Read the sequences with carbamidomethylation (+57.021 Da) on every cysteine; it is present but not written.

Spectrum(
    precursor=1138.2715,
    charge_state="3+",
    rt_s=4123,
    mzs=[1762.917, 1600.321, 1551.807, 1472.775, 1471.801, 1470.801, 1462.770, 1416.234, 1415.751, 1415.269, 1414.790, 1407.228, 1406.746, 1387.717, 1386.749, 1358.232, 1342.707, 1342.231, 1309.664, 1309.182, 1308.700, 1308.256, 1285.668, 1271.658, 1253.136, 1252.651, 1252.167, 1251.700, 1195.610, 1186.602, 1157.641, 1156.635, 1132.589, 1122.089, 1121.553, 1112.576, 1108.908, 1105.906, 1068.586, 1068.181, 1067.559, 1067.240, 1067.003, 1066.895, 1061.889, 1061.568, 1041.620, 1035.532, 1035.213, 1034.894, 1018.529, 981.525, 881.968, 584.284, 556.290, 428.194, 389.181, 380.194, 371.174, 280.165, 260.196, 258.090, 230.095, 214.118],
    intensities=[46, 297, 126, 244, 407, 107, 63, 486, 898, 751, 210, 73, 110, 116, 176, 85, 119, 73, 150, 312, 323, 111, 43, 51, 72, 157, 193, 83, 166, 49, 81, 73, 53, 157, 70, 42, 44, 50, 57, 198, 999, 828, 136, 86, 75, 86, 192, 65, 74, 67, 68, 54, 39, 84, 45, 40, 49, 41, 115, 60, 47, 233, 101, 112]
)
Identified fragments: y2 (260.196), y9 (1041.620), y10 (1156.635), y11 (1271.658), y12 (1342.707), y13 (1470.801), y15 (1762.917), y15^2 (881.968), y19^2 (1122.089), y20^2 (1195.610), y21^2 (1252.167), y22^2 (1308.700), y23^2 (1358.232), y24^2 (1386.749), y25^2 (1415.269), y26^2 (1471.801), y27^2 (1551.807), y28^2 (1600.321), b2 (214.118), b5 (584.284), b21^2 (1186.602), y25-NH3^2 (1406.746), y26-H2O^2 (1462.770), a5 (556.290), prec-NH3^3 (1132.589), int. PCI (371.174), int. PCIG (428.194), y10 iso1 (1157.641)
Putative peptide: VNPCIGGVILFHETLYEKADDGRPFPQVIK
Match probability: 0.90
Intensity explained: 39%
Bonds covered: 17 of 29
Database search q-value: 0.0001
From protein: Fructose-bisphosphate aldolase (Aldoart1, A6ZI46)
Order not shown by the fragments: V1-N2, H12-L15, Y16-E17, G22-V28, I29-K30

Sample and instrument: organism=Mus musculus. Sample conditions: material: tibialis anterior muscle (pooled); extract: diGly (K-ε-GG) ubiquitin remnant peptide enrichment. The digest was prepared with trypsin. Recorded with HCD fragmentation (instrument: Orbitrap Fusion Lumos).